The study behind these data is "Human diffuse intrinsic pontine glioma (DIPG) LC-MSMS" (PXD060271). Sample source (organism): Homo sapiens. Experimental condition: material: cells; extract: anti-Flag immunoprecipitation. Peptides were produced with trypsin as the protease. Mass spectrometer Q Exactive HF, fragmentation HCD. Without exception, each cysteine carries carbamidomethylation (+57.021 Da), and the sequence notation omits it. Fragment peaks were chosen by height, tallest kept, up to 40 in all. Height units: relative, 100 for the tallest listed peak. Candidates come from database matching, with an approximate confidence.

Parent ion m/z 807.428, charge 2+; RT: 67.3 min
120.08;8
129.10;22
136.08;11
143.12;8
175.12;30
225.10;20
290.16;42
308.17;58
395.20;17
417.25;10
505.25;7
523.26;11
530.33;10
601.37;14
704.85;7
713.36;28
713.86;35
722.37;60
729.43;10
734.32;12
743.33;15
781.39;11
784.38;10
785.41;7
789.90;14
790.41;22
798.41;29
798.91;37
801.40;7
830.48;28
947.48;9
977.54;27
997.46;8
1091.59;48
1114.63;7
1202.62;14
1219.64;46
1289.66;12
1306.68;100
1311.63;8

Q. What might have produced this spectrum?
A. GLHSQNFTQALLER - confident

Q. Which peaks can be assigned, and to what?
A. 120.08: imm F, 143.12: a(2)+, 175.12: y(1)+, 225.10: internal HS, 290.16: b(3)-H2O+, 308.17: b(3)+, 395.20: b(4)+, 417.25: y(3)+, 505.25: b(5)-H2O+, 523.26: b(5)+, 530.33: y(4)+, 601.37: y(5)+, 713.36: y(12)-H2O++, 713.86: y(12)-NH3++, 722.37: y(12)++, 729.43: y(6)+, 784.38: b(7)+, 798.91: precursor-NH3++, 830.48: y(7)+, 977.54: y(8)+, 1091.59: y(9)+, 1202.62: y(10)-NH3+, 1219.64: y(10)+, 1289.66: y(11)-NH3+, 1306.68: y(11)+